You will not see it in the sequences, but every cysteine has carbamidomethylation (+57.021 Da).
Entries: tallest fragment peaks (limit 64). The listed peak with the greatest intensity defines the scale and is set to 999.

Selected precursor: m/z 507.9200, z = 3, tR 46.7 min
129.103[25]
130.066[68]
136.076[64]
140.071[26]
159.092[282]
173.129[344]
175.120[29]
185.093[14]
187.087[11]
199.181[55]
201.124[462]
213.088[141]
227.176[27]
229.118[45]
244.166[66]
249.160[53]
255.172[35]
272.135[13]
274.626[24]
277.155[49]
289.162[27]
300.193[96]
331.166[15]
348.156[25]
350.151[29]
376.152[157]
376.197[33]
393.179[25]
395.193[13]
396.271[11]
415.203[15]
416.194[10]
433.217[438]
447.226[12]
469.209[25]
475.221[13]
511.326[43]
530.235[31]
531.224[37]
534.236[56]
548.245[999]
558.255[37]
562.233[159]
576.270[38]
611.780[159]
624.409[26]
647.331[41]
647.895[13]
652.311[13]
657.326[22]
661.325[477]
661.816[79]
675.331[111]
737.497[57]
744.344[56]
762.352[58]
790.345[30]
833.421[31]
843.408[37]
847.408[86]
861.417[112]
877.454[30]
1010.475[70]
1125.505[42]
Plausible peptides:
#1 SLVPDYWIDGSNR, almost certain
Modified residues: none | Calculated mass: 1520.7260 Da | Share of listed intensity explained: 81% | Cleavages seen: 11 of 12 | Source protein: Calcium/calmodulin-dependent protein kinase type IV (CAMK4, Q16566) | Order taken from the database: S1-L2
Fragment matches:
y1	175.120
y2	289.162
y3	376.197
y4	433.217
y5	548.245
y5^2+	274.626
y6	661.325
y6^2+	331.166
y7	847.408
y8	1010.475
y9	1125.505
y10^2+	611.780
b2	201.124
b3	300.193
b6	675.331
b7	861.417
y2-NH3	272.135
y4-H2O	415.203
y4-NH3	416.194
y5-H2O	530.235
y5-NH3	531.224
y11-H2O^2+	652.311
b6-H2O	657.326
b7-H2O	843.408
a2	173.129
a7	833.421
internal PD-CO	185.093
internal PD	213.088
internal ID	229.118
internal YW	350.151
internal PDY	376.152
internal VPDY	475.221
internal PDYW	562.233
internal PDYWID	790.345
immonium Y	136.076
immonium W	159.092

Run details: Sample species: Homo sapiens. MS/MS fragmentation: HCD.